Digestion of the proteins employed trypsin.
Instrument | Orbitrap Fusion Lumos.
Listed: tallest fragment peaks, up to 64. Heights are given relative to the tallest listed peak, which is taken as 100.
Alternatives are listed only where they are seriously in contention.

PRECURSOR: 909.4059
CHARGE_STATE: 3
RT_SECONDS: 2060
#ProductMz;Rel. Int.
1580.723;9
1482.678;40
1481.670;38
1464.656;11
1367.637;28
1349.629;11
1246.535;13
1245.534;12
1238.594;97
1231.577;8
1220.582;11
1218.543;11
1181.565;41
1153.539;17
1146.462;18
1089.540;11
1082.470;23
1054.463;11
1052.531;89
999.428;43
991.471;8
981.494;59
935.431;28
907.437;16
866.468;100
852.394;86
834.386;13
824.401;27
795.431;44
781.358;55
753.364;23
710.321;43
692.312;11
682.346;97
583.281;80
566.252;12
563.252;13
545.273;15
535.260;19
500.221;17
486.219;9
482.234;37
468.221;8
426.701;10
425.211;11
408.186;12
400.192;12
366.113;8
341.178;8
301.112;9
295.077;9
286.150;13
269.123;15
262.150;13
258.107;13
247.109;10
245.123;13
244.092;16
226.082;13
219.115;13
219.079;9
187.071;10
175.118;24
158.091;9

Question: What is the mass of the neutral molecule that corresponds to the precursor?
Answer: That works out to 2725.196 Da: (m/z − 1.00728) × 3.

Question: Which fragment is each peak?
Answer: y1-17 at 158.091 | y1 at 175.118 | int. EG at 187.071 | int. AM[+15.9949] at 219.079 | int. M[+15.9949]V-28 at 219.115 | int. NE-18 at 226.082 | int. NE at 244.092 | y2-17 at 245.123 | int. M[+15.9949]V at 247.109 | int. GEA at 258.107 | y2 at 262.150 | b2-17 at 269.123 | b2 at 286.150 | int. M[+15.9949]M[+15.9949] at 295.077 | int. NEG at 301.112 | int. AM[+15.9949]M[+15.9949] at 366.113 | b3 at 400.192 | y3-17 at 408.186 | y3 at 425.211 | b7^2 at 426.701 | y4 at 482.234 | b8^2 at 500.221 | a4 at 535.260 | b4 at 563.252 | y5-17 at 566.252 | y5 at 583.281 | y6 at 682.346 | b5-18 at 692.312 | b5 at 710.321 | a6 at 753.364 | b6 at 781.358 | y7 at 795.431 | a7 at 824.401 | b7-18 at 834.386 | b7 at 852.394 | y8 at 866.468 | b8-64 at 935.431 | y9 at 981.494 | b8 at 999.428 | y10 at 1052.531 | b9-64 at 1082.470 | b9 at 1146.462 | y11 at 1181.565 | y12-18 at 1220.582 | y12 at 1238.594 | b10 at 1245.534 | b10 iso1 at 1246.535 | y13-18 at 1349.629 | y13 at 1367.637 | y14-17 at 1464.656 | y14 at 1481.670 | y14 iso1 at 1482.678

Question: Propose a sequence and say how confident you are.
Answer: ERNYFAAM[+15.9949]M[+15.9949]VNEGEADALVTGYSR, probability 99%

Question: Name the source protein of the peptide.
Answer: Malate dehydrogenase (Oxaloacetate-decarboxylating) (NADP(+))., Phosphate acetyltransferase (Fjoh_1651, A5FJD9), residues 532 to 555 (not unique: other genes encoding it, 1).

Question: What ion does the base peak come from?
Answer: The ion y8 accounts for m/z 866.468: the last 8 residues (ALVTGYSR), charge 1+.

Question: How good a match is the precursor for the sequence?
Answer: The deviation from the calculated m/z of 909.4110 is -5.6 ppm.